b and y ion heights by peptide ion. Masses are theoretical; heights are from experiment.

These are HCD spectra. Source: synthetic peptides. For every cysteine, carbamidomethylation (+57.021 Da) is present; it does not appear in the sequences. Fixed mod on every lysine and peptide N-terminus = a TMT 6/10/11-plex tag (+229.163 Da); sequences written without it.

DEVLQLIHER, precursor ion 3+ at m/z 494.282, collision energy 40
175.119/33.0 (y1)
221.114/17.0 (y3^2+)
277.656/3.0 (y4^2+)
304.162/14.0 (y2)
345.197/18.0 (b1)
441.220/43.0 (y3)
474.240/100.0 (b2)
554.305/34.0 (y4)
573.308/98.0 (b3)
667.389/26.0 (y5)
686.392/36.0 (b4)
795.447/12.0 (y6)
814.451/17.0 (b5)
908.531/2.0 (y7)
927.535/2.0 (b6)

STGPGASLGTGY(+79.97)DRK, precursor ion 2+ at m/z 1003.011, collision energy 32
317.202/42.0 (b1)
376.276/42.0 (y1)
418.250/43.0 (b2)
475.271/42.0 (b3)
532.377/100.0 (y2)
629.346/16.0 (b5)
700.383/27.0 (b6)
765.879/11.0 (y12^2+)
787.415/27.0 (b7)
794.390/12.0 (y13^2+)
815.377/15.0 (b14^2+)
844.914/17.0 (y14^2+)
900.499/23.0 (b8)
947.455/9.0 (y5)
957.520/10.0 (b9)
1048.503/7.0 (y6)
1058.568/9.0 (b10)
1105.524/22.0 (y7)
1218.608/7.0 (y8)
1305.640/12.0 (y9)
1376.677/8.0 (y10)
1473.646/20.0 (b13)
1530.751/7.0 (y12)
1587.773/11.0 (y13)

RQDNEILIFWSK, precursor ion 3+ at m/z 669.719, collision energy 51
193.639/4.0 (b1^2+)
257.669/7.0 (b2^2+)
315.182/100.0 (b3^2+)
325.197/3.0 (y3^2+)
372.204/33.0 (b4^2+)
376.276/50.0 (y1)
386.271/12.0 (b1)
436.725/68.0 (b5^2+)
463.308/54.0 (y2)
493.267/13.0 (b6^2+)
514.330/5.0 (b2)
629.357/24.0 (b3)
649.387/15.0 (y3)
743.400/15.0 (b4)
796.456/10.0 (y4)
872.442/41.0 (b5)
985.526/8.0 (b6)
1098.610/4.0 (b7)

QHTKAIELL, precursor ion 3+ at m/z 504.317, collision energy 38
132.102/17.6 (y1)
245.186/13.5 (y2)
248.147/14.9 (b2^2+)
298.671/20.3 (b3^2+)
358.229/18.9 (b1)
477.300/37.8 (b4^2+)
495.288/13.5 (b2)
512.819/77.0 (b5^2+)
569.361/41.9 (b6^2+)
596.335/2.7 (b3)
633.882/100.0 (b7^2+)
690.424/8.1 (b8^2+)

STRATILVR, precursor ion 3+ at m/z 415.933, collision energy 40
175.119/100.0 (y1)
274.187/18.8 (y2)
287.679/25.0 (b3^2+)
317.202/13.5 (b1)
323.198/2.1 (b4^2+)
373.722/26.0 (b5^2+)
387.271/41.7 (y3)
414.774/3.1 (y7^2+)
418.250/13.5 (b2)
430.264/34.4 (b6^2+)
465.298/5.2 (y8^2+)
486.806/26.0 (b7^2+)
500.355/17.7 (y4)
536.340/6.2 (b8^2+)
574.351/2.1 (b3)
601.403/12.5 (y5)
672.440/12.5 (y6)
746.436/1.0 (b5)
859.520/2.1 (b6)
972.604/1.0 (b7)

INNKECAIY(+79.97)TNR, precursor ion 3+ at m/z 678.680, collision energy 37
175.119/94.0 (y1)
289.162/13.0 (y2)
343.254/32.0 (b1)
390.210/10.0 (y3)
457.297/16.0 (b2)
464.803/30.0 (b4^2+)
529.324/53.0 (b5^2+)
571.340/10.0 (b3)
609.339/54.0 (b6^2+)
633.239/21.0 (y4)
644.858/100.0 (b7^2+)
701.400/75.0 (b8^2+)
732.349/16.0 (y9^2+)
746.323/10.0 (y5)
789.371/16.0 (y10^2+)
817.360/15.0 (y6)
822.915/28.0 (b9^2+)
846.392/39.0 (y11^2+)
873.439/9.0 (b10^2+)
930.460/53.0 (b11^2+)
977.391/9.0 (y7)
1106.434/8.0 (y8)

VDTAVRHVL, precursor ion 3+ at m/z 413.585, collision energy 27
132.102/6.0 (y1)
231.170/6.0 (y2)
312.203/1.0 (y5^2+)
329.239/2.0 (b1)
347.722/1.0 (y6^2+)
368.229/1.0 (y3)
398.245/10.0 (y7^2+)
436.264/32.0 (b6^2+)
444.266/17.0 (b2)
504.793/100.0 (b7^2+)
524.330/5.0 (y4)
545.313/7.0 (b3)
554.327/21.0 (b8^2+)
616.350/4.0 (b4)
623.399/6.0 (y5)
694.436/1.0 (y6)
871.520/1.0 (b6)

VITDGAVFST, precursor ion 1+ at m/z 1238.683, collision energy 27
329.239/13.0 (b1)
442.323/19.0 (b2)
543.370/11.0 (b3)
658.397/75.0 (b4)
715.419/14.0 (b5)
786.456/63.0 (b6)
797.368/2.0 (y8)
885.524/100.0 (b7)
910.452/3.0 (y9)
1032.593/63.0 (b8)
1119.625/86.0 (b9)

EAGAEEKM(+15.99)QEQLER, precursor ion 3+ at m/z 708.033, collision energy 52
175.119/100.0 (y1)
304.162/10.0 (y2)
359.213/55.0 (b1)
417.246/7.0 (y3)
430.250/21.0 (b2)
487.271/33.0 (b3)
545.304/12.0 (y4)
558.308/30.0 (b4)
587.329/10.0 (b7^2+)
674.347/4.0 (y5)
687.351/26.0 (b5)
789.398/2.0 (b10^2+)
802.405/4.0 (y6)
816.394/13.0 (b6)

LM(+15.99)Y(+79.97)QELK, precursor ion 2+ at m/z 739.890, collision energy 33
343.254/96.0 (b1)
376.276/100.0 (y1)
489.360/52.0 (y2)
490.290/14.0 (b2)
568.767/3.0 (y6^2+)
618.402/19.0 (y3)
733.319/6.0 (b3)
746.461/13.0 (y4)
861.378/3.0 (b4)
989.491/10.0 (y5)
990.421/10.0 (b5)
1103.505/8.0 (b6)
1136.526/6.0 (y6)